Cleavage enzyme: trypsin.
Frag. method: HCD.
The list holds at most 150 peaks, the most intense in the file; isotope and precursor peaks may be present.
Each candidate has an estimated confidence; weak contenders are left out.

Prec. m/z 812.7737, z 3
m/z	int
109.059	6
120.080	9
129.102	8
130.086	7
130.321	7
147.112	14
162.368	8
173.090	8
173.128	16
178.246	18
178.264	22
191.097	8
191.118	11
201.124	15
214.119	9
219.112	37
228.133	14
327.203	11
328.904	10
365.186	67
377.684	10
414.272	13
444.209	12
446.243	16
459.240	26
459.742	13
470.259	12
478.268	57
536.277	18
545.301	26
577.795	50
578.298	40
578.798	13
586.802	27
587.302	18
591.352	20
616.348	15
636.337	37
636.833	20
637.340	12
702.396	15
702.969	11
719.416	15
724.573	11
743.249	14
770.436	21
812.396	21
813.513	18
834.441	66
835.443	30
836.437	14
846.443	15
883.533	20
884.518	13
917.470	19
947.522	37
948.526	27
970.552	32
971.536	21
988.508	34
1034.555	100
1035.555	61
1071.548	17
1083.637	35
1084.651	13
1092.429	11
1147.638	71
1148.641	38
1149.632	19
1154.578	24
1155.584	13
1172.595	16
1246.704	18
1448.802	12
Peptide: FAINVATEAATTVLSIDQIIM[+15.9949]AK, probability 99%
PTMs: oxidation on M21
Theoretical neutral mass: 2435.2982 Da
Matched intensity: 64%
Cleavages seen: 17 of 22
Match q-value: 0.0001
Interpreted peaks: 120.080 [immonium F]; 129.102 [y1-H2O]; 130.086 [y1-NH3]; 147.112 [y1]; 173.090 [int(AT)]; 191.118 [a2]; 201.124 [y2-NH3]; 214.119 [int(NV)]; 219.112 [b2]; 228.133 [int(IN)]; 327.203 [int(INV)]; 365.186 [y3]; 414.272 [y4-CH4SO]; 444.209 [int(SIDQ)]; 446.243 [b4]; 470.259 [int(IDQI)]; 478.268 [y4]; 545.301 [b5]; 591.352 [y5]; 616.348 [b6]; 702.396 [y6-NH3]; 719.416 [y6]; 770.436 [y7-CH4SO]; 834.441 [y7]; 835.443 [y7 isotope]; 846.443 [b8]; 917.470 [b9]; 947.522 [y8]; 948.526 [y8 isotope]; 970.552 [y9-CH4SO]; 988.508 [b10]; 1034.555 [y9]; 1035.555 [y9 isotope]; 1071.548 [b11-H2O]; 1083.637 [y10-CH4SO]; 1147.638 [y10]; 1148.641 [y10 isotope]; 1172.595 [b12-H2O]; 1246.704 [y11]; 1448.802 [y13]